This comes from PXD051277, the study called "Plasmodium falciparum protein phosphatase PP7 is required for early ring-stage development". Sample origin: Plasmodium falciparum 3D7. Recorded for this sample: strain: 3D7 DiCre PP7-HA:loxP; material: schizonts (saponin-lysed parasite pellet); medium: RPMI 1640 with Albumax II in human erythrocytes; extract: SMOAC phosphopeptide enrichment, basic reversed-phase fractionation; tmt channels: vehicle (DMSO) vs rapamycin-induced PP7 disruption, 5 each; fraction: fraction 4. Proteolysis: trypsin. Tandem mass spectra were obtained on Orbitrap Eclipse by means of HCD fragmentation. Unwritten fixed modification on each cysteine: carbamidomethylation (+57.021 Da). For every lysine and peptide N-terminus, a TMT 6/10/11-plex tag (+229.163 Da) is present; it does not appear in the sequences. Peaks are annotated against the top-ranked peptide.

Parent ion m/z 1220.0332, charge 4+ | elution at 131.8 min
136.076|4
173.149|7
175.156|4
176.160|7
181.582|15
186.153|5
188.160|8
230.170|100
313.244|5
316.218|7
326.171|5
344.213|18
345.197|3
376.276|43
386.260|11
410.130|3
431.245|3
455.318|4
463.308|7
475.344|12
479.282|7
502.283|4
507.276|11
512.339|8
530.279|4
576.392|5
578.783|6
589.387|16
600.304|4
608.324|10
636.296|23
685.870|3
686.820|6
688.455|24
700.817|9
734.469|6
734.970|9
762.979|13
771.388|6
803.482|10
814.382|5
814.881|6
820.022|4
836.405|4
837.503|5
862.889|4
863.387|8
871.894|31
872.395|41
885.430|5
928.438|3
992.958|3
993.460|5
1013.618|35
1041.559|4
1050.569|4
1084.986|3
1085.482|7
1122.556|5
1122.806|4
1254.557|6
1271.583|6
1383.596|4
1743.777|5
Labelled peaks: 376.276 y1 +K, 475.344 y2 +V, 589.387 y3 +N, 688.455 y4 +V, 803.482 y5 +D, 1013.618 y7 +PL, 734.469 y9 2+ +PK, 762.979 y10 2+ +G, 344.213 b1 +N, 507.276 b2 +Y, 608.324 b3 +T, 771.388 b4 +Y, 885.430 b5 +N, 578.783 b7 2+ +RD, 1271.583 b8 +D, 636.296 b8 2+, 700.817 b9 2+ +E, 814.382 b11 2+ +IN, 871.894 b12 2+ +D, 928.438 b13 2+ +I, 992.958 b14 2+ +E, 1254.557 b8-NH3, 1383.596 b9-NH3, 862.889 b12-H2O 2+, 863.387 b12-NH3 2+, 1084.986 b16-H3PO4 2+, 316.218 a1, 479.282 a2, 326.171 int. PLD, 410.130 int. IES(ph), 455.318 int. PK, 512.339 int. GPK, 136.076 immonium Y, 230.170 tag ion, 734.970 y9 2+ 13C, 814.881 b11 2+ 13C, 872.395 b12 2+ 13C, 993.460 b14 2+ 13C, 1085.482 b16-H3PO4 2+ 13C
Top candidate: NYTYNRDDEINDIES(ph)DNS(ph)S(ph)DNES(ph)IGPKPLDVNVK 90%
Modified residues: phosphorylation on S15, phosphorylation on S18, phosphorylation on S19 and phosphorylation on S23
Calculated mass: 4876.1052 Da
Mass error: -0.3 ppm
Matched intensity: 80%
Bonds covered: 20 of 33
Species: Plasmodium falciparum
Measured neutral mass: 4876.104 Da
Stretches of unproven order: R6-D7, I10-N11, S15-I24, P26-K27, P28-L29